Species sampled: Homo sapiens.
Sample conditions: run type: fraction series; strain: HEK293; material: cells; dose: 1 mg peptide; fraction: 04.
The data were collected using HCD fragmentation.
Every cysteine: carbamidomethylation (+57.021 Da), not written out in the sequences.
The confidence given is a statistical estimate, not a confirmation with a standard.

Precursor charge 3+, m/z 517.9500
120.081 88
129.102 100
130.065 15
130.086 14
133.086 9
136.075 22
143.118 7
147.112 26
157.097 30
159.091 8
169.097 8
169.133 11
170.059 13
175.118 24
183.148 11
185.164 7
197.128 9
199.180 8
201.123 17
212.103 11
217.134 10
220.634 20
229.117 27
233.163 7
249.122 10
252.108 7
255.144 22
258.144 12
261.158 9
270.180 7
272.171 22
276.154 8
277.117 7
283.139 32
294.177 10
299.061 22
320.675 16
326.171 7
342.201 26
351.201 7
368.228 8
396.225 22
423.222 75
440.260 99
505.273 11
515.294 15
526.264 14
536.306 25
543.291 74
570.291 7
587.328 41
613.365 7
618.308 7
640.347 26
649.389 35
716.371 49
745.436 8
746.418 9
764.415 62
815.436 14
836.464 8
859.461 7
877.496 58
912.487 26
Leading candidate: PNALFPPVEFPAPR (probable, 90%)
Mods: none
Chemical formula: C75H110N18O18
Calculated monoisotopic mass: 1550.8245 Da
Precursor error: +2.3 ppm
Backbone bonds with an ion: 11 of 13
Protein: Fatty acid synthase (FASN, P49327)
Location: 812-825
Organism: Homo sapiens
Precursor neutral mass: 1550.828 Da
Residues the ladder does not order: P1-N2, P11-A12
Matched peaks:
y(4) 440.260
Imm-F 120.081
internal PPVE 423.222
b(5) 543.291
y(6) 716.371
y(5) 587.328
b(3) 283.139
internal VE 229.117
y(8) 912.487
b(6) 640.347
y(1) 175.118
a(3) 255.144
b(4) 396.225
y(2) 272.171
y(4)++ 220.634
internal VE-CO 201.123
a(5) 515.294
y(7) 815.436
b(5)-NH3 526.264
b(2) 212.103
internal PV-CO 169.133
y(9)++ 505.273
internal EF-CO 249.122
internal LF 261.158
internal PV 197.128
internal PA 169.097
b(8) 836.464
a(4) 368.228
internal EF 277.117
y(10)-NH3++ 570.291
internal LF-CO 233.163
internal PVE 326.171